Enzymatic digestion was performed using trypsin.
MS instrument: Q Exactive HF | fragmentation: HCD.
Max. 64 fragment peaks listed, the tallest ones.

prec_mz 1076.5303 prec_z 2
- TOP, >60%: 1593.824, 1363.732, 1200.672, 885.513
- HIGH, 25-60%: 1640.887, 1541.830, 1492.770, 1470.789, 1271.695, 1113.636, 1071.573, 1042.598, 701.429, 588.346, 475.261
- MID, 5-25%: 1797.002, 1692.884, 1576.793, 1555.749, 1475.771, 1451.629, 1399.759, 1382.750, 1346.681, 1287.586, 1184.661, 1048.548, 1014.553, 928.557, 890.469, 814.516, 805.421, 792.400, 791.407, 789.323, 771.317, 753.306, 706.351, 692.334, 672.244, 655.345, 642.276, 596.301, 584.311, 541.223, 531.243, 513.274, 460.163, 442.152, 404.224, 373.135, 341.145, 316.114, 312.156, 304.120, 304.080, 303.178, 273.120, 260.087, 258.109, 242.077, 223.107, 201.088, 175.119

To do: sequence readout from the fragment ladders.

The precursor appears at m/z 1076.5303 with charge 2+; its neutral mass is 2151.046 Da.

y series, reading in from the C-terminus, initial value water plus a proton (19.018):
y1 175.119: +156.101 = R
y? 303.178: +128.059 = a gap that fits Q, or A + G (order open)
y? 404.224: +101.046 = T
y? 475.261: +71.037 = A
y? 588.346: +113.085 = L/I
y? 701.429: +113.083 = L/I
y? 814.516: +113.087 = L/I
y? 928.557: +114.041 = N
y? 1042.598: +114.041 = N
y? 1113.636: +71.038 = A
y? 1200.672: +87.036 = S
y? 1363.732: +163.060 = Y
y? 1492.770: +129.038 = E
y? 1593.824: +101.054 = T
y? 1692.884: +99.060 = V
What remains between the final y ion and the whole peptide (MH+)? 459.17 = an open gap

b ions in order from the N-terminus, measured from a proton (1.007):
b2 201.088: +200.081 = a gap that fits A + E, or C + P (order open)
b3 316.114: +115.026 = D
b4 373.135: +57.021 = G
b5 460.163: +87.028 = S
b? 789.323: +329.160 = an open gap
b? 1451.629: +662.306 = an open gap

So far the sequence reads <gap 200.081>DGSVTEYSANNLLLAT<gap 128.059>R, with masses in place of the unread parts. L stands for leucine or isoleucine, which have the same mass.

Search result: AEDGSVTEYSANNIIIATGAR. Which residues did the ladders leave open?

AE weighs 200.080, for the gap of 200.081.
GA weighs 128.059, for the gap of 128.059.
Its calculated mass is 2151.044 Da, and the precursor gives 2151.046.

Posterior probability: 99%
Fragment assignments:
175.119: y1
303.178: y3
404.224: y4
475.261: y5
588.346: y6
701.429: y7
814.516: y8
928.557: y9
1042.598: y10
1113.636: y11
1200.672: y12
1363.732: y13
1492.770: y14
1593.824: y15
1692.884: y16
890.469: y17++
201.088: b2
316.114: b3
373.135: b4
460.163: b5
789.323: b8
1451.629: b14
1576.793: y15-NH3
442.152: b5-H2O
541.223: b6-H2O
642.276: b7-H2O
771.317: b8-H2O
242.077: internal-DGS-H2O
260.087: internal-DGS
273.120: internal-SAN